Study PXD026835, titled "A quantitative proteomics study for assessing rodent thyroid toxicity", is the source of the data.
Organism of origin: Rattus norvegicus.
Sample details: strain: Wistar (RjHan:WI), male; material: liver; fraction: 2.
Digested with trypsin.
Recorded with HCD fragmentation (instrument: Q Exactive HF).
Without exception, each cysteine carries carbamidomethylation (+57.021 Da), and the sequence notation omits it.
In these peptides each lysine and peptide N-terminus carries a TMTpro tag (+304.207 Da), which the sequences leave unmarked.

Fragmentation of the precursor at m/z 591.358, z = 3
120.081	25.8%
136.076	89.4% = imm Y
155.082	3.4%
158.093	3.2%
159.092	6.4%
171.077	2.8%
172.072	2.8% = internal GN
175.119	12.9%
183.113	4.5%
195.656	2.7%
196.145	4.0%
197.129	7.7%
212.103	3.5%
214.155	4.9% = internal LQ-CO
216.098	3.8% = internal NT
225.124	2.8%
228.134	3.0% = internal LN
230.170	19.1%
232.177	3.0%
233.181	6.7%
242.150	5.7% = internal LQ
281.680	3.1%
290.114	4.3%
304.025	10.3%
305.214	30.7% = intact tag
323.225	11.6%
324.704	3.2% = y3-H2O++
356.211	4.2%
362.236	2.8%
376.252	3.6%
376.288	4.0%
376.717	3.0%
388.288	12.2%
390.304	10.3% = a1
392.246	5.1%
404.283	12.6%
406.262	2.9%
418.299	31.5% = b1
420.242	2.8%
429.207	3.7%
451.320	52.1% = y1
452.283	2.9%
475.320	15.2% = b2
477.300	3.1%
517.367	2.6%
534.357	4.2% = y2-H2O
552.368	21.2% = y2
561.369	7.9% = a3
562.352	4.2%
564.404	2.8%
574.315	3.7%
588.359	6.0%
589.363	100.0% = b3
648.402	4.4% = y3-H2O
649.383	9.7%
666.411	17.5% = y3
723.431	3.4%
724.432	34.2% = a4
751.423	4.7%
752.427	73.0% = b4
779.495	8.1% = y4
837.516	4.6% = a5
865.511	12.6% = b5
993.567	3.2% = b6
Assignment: IGNYLQLNTK
Reliability: 99%
Mods: only the fixed ones
Chemical formula: C68[13C]14H136N16[15N]4O22
Theoretical neutral mass: 1771.0489 Da
Bonds covered: 9 of 9